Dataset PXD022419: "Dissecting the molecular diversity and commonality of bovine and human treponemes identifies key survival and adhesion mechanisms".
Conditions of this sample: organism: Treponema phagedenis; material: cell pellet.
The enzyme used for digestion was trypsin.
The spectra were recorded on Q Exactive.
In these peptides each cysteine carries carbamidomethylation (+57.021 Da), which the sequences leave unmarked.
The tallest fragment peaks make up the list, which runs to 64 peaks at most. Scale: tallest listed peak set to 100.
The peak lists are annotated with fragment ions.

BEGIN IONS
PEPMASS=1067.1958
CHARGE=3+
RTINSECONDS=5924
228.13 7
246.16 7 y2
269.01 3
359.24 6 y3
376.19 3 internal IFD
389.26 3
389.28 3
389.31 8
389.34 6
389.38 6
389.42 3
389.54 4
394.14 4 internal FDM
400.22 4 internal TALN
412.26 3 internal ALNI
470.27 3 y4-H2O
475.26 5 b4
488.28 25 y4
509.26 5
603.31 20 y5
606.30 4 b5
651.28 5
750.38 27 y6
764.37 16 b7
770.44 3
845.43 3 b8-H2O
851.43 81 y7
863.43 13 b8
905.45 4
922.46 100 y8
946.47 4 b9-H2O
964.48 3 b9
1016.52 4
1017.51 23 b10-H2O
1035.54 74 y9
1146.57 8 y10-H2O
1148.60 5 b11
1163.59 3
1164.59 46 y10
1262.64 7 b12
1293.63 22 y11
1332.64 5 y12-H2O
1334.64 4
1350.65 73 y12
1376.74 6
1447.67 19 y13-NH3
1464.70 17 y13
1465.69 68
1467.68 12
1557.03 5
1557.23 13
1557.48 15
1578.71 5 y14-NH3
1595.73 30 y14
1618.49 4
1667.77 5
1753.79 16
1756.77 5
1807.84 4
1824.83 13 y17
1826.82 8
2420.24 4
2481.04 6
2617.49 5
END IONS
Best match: VIFDMTGVTALNIASAMNGEELATFDELAR
Assignment confidence: secure
PTMs: none
Matched intensity: 74%
Bond coverage: 21 of 29
Protein match: Chemotaxis protein CheX (cheX, A0A0B7GUY3)
Location: 56-85
Measured neutral mass: 3198.566 Da
Stretches of unproven order: V1-D4, T6-G7, A10-L11, A14-A16, A29-R30